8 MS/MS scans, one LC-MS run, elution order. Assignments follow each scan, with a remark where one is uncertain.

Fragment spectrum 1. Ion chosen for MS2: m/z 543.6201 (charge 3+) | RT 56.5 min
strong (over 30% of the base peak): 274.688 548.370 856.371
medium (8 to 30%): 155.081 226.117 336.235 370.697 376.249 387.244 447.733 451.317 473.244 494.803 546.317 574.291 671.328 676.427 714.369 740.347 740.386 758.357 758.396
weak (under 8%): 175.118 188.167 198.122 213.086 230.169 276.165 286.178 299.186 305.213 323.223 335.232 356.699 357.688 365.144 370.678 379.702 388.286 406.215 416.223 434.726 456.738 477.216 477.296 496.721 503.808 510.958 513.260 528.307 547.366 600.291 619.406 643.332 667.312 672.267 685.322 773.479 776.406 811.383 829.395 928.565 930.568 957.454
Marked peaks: 155.081 int. PG, 213.086 int. PD, 226.117 int. PGA, 274.688 y2++, 305.213 intact tag, 376.249 b1+, 387.244 y5++, 451.317 y1+, 477.296 b2+, 510.958 precursor-H3PO4+++, 546.317 b3-H3PO4+, 548.370 y2+, 619.406 y3+, 676.427 y4+, 758.396 b5-H3PO4+, 773.479 y5+, 856.371 b5+
What it could be:
1. [+304.2071]-ATS[+79.9663]PDPGAPK[+304.2071] | 0.98
Observed mass: 1627.838 Da | Stretches of unproven order: S3-D5

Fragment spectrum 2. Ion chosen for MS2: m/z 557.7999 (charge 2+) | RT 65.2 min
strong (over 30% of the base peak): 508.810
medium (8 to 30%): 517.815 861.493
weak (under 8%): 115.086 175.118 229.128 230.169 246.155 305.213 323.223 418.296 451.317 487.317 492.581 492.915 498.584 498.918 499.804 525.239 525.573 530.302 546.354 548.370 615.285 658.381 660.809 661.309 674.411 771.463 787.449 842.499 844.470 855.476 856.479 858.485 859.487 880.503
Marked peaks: 175.118 y1+, 229.128 y2-NH3+, 246.155 y2+, 305.213 intact tag, 418.296 b1+, 487.317 b2-H3PO4+, 508.810 precursor-H3PO4++, 530.302 y5+, 658.381 b4-H3PO4+, 771.463 b5-H3PO4+, 842.499 b6-H3PO4+
What it could be:
1. [+304.2071]-LS[+79.9663]NGLAR | 0.85
2. something else | 0.15
Observed mass: 1113.585 Da | Stretches of unproven order: N3-L5

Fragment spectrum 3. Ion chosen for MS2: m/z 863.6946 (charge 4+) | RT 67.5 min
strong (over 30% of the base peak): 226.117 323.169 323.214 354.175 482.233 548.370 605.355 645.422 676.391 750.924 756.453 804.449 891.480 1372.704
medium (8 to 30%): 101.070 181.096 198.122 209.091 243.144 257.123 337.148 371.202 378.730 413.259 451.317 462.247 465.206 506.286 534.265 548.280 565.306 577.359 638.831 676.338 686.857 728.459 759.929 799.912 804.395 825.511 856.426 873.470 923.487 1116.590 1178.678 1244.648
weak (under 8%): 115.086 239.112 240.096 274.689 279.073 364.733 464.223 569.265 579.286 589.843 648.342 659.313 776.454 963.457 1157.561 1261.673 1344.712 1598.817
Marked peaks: 101.070 Imm-Q, 198.122 int. PQ-CO, 226.117 int. PQ, 257.123 int. QQ, 274.689 y2++, 279.073 int. PT[+79.9663], 323.169 int. QPP, 323.214 y3++, 354.175 int. PQQ, 364.733 y4-H3PO4++, 413.259 y5-H3PO4++, 451.317 y1+, 462.247 y5++, 482.233 int. PQQQ, 506.286 b3+, 548.280 int. PPQPQ, 548.370 y2+, 577.359 a4+, 579.286 int. PQQQP, 589.843 y8-H3PO4++, 605.355 b4+, 638.831 y8++, 645.422 y3+, 676.338 int. PQQQPP, 676.391 b5+, 728.459 y4-H3PO4+, 750.924 y11-H3PO4++, 776.454 a6+, 799.912 y11++, 804.449 b6+, 825.511 y5-H3PO4+, 873.470 b7-H2O+, 891.480 b7+, 923.487 y5+, 1116.590 b9+, 1178.678 y8-H3PO4+, 1244.648 b10+, 1344.712 a11+, 1372.704 b11+, 1598.817 y11+
What it could be:
1. [+304.2071]-GSGVAQSPQQQPQQQPPQPQQPT[+79.9663]PPK[+304.2071] | 0.99
Observed mass: 3450.749 Da | Stretches of unproven order: G1-G3, P8-Q9, P12-Q15, P16-Q18, P19-Q21, P22-T23

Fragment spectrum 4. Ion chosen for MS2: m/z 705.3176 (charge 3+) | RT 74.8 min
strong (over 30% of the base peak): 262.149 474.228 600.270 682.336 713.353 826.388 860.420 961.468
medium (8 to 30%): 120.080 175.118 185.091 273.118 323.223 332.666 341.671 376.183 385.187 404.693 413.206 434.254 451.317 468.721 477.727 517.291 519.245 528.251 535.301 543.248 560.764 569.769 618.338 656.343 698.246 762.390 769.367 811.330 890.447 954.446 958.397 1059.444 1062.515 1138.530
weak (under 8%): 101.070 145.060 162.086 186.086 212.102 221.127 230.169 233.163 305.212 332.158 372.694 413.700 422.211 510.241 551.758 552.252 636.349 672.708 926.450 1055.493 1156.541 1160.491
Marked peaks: 101.070 Imm-Q, 120.080 Imm-F, 145.060 int. SG, 175.118 y1+, 186.086 int. GQ, 262.149 y2+, 273.118 int. SGQ, 305.212 intact tag, 434.254 b1+, 474.228 y4+, 517.291 b2-H2O+, 535.301 b2+, 543.248 y5-H3PO4+, 600.270 y6-H3PO4+, 618.338 b3-CH4SO+, 682.336 b3+, 698.246 y6+, 713.353 y7-H3PO4+, 762.390 b5-CH4SO+, 769.367 b4+, 811.330 y7+, 826.388 b5+, 860.420 y8-H3PO4+, 890.447 b6-CH4SO+, 926.450 a6+, 954.446 b6+, 958.397 y8+, 961.468 y9-H3PO4+, 1055.493 b7+, 1059.444 y9+, 1062.515 y10-H3PO4+, 1138.530 b8-H2O+, 1156.541 b8+, 1160.491 y10+
What it could be:
1. [+304.2071]-ETM[+15.9949]SGQTTFLGS[+79.9663]PDSR | 0.99
Observed mass: 2112.931 Da | Stretches of unproven order: G11-S12, P13-D14

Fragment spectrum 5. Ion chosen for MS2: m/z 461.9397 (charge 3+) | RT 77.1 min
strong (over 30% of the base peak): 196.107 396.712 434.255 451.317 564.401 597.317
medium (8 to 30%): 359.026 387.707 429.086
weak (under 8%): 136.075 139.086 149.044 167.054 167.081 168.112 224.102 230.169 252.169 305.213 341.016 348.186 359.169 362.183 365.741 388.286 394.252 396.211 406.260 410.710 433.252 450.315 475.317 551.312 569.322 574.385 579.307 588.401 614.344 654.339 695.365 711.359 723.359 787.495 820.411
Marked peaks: 136.075 Imm-Y, 139.086 int. S[-18.0106]P-CO, 167.081 int. S[-18.0106]P, 224.102 int. GS[-18.0106]P, 305.213 intact tag, 365.741 y4++, 394.252 y5++, 406.260 a1+, 434.255 b1+, 451.317 y1+, 564.401 y2+, 569.322 a2+, 579.307 b2-H2O+, 597.317 b2+, 654.339 b3+, 695.365 a4+, 723.359 b4+, 787.495 y5+, 820.411 b5+
What it could be:
1. [+304.2071]-EYGS[-18.0106]PLK[+304.2071] | 0.90
Observed mass: 1382.797 Da | Stretches of unproven order: none

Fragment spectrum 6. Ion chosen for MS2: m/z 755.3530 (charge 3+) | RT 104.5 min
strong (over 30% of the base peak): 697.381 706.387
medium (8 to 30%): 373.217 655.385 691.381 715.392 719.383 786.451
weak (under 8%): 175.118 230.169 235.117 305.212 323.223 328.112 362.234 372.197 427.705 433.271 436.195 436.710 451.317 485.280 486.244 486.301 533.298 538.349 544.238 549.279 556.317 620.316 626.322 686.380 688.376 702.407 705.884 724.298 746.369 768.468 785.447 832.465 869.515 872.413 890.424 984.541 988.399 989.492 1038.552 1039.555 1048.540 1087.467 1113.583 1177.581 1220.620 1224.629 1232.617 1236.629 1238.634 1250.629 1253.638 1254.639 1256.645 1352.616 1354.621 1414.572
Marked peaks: 175.118 y1+, 305.212 intact tag, 372.197 y3-CH4SO+, 436.195 y3+, 485.280 y4-CH4SO+, 533.298 b2+, 549.279 y4+, 556.317 y5-CH4SO+, 620.316 y5+, 655.385 y6-CH4SO+, 719.383 y6+, 768.468 y7-CH4SO+, 832.465 y7+, 869.515 y8-CH4SO+, 890.424 b6-H3PO4+, 984.541 y9-CH4SO+, 988.399 b6+, 989.492 b7-H3PO4+, 1048.540 y9+, 1087.467 b7+, 1113.583 y10-CH4SO+, 1177.581 y10+, 1414.572 b10-H2O+
What it could be:
1. [+304.2071]-NNSS[+79.9663]SNVEDTIVALNM[+15.9949]R | 0.35
2. [+304.2071]-NNSSS[+79.9663]NVEDTIVALNM[+15.9949]R | 0.30
3. [+304.2071]-NNS[+79.9663]SSNVEDTIVALNM[+15.9949]R | 0.25
Localization is not certain.
Observed mass: 2263.037 Da

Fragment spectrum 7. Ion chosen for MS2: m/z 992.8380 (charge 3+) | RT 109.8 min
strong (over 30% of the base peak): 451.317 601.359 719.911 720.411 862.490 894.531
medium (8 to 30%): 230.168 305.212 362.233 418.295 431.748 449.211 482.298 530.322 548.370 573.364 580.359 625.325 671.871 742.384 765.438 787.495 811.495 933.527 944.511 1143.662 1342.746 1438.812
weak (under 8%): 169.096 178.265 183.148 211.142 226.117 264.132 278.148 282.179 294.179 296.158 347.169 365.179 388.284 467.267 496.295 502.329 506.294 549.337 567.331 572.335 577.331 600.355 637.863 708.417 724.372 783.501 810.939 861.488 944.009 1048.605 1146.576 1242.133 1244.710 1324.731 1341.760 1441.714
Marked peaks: 169.096 int. PA, 183.148 int. PL-CO, 211.142 int. PL, 226.117 int. PQ, 278.148 int. PPT-H2O, 282.179 int. APL, 296.158 int. PPT, 305.212 intact tag, 362.233 b1+, 431.748 y5++, 451.317 y1+, 467.267 y6++, 502.329 a3+, 506.294 int. PPTPL, 530.322 b3+, 572.335 y8++, 573.364 a4+, 577.331 int. PPTPLA, 580.359 y2+, 601.359 b4+, 708.417 y3+, 719.911 y11++, 720.411 y11++ 13C, 765.438 y4+, 783.501 a6+, 811.495 b6+, 862.490 y5+, 894.531 b7-H3PO4+, 933.527 y6+, 944.009 y16-H3PO4++, 944.511 y16-H3PO4++ 13C, 1048.605 b9-H3PO4+, 1143.662 y8+, 1146.576 b9+, 1244.710 y9+, 1324.731 y10-NH3+, 1341.760 y10+, 1438.812 y11+
What it could be:
1. [+304.2071]-GPAAPLT[+79.9663]PGPQS[+79.9663]PPTPLAPGQEK[+304.2071] | 0.99
Observed mass: 2975.492 Da | Stretches of unproven order: P2-A3, P5-L6, T7-G9, P10-S12, P16-L17

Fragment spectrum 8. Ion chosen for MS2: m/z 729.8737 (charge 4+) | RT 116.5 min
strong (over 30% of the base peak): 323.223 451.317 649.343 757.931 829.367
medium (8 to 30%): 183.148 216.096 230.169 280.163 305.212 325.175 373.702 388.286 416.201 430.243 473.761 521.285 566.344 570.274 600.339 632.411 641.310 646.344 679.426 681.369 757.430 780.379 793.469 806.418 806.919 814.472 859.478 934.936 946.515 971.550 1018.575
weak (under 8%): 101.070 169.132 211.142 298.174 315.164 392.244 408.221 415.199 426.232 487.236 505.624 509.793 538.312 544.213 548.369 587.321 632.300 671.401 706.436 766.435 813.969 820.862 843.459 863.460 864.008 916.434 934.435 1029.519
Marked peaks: 101.070 Imm-Q, 305.212 intact tag, 451.317 y1+, 473.761 b6-H3PO4++, 521.285 b2+, 566.344 y2+, 679.426 y3+, 780.379 b12-H3PO4++, 820.862 b12-NH3++, 829.367 b12++, 934.435 b14++, 934.936 b14++ 13C, 946.515 b6-H3PO4+
What it could be:
1. [+304.2071]-TDSVRT[+79.9663]PESEGNPLLEQLDK[+304.2071] | 0.55
2. [+304.2071]-TDS[+79.9663]VRTPESEGNPLLEQLDK[+304.2071] | 0.25
3. [+304.2071]-TDSVRTPES[+79.9663]EGNPLLEQLDK[+304.2071] | 0.05
4. something else | 0.15
Localization is not certain.
Observed mass: 2915.466 Da

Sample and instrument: For digestion, trypsin was used. The fragments were produced by HCD.